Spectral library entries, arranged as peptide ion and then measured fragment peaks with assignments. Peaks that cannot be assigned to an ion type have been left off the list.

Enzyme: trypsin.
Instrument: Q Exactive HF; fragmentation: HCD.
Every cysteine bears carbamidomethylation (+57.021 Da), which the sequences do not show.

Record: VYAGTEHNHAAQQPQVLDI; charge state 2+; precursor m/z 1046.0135
101.071	15	Imm-Q
110.071	8	Imm-H
136.075	24	Imm-Y
185.164	7	int VL-CO
198.123	16	int QP-CO
200.103	5	int AQ
213.158	7	int VL
226.118	100	int QP
229.118	9	y2-H2O+
235.143	21	a2+
247.127	9	y2+
257.123	6	int QQ
263.137	18	b2+
325.186	74	int PQV
328.160	6	int AQQ
354.176	7	int QQP
438.271	17	int PQVL
553.296	29	int PQVLD
576.268	6	b11++
640.292	22	b12++
667.367	5	y6-NH3+
684.389	27	y6+
695.811	11	b13-NH3++
704.320	61	b13++
730.349	6	a7+
752.847	11	b14++
758.340	10	b7+
808.359	14	b15-NH3++
816.876	40	b15++
866.409	15	b16++
872.385	10	b8+
1009.443	16	b9+
1052.489	7	a10+
1080.481	19	b10+
1151.519	22	b11+
1279.577	31	b12+
1379.634	5	a13+
1380.640	6	a13+ 13C
1407.633	57	b13+
Estimated confidence: 99%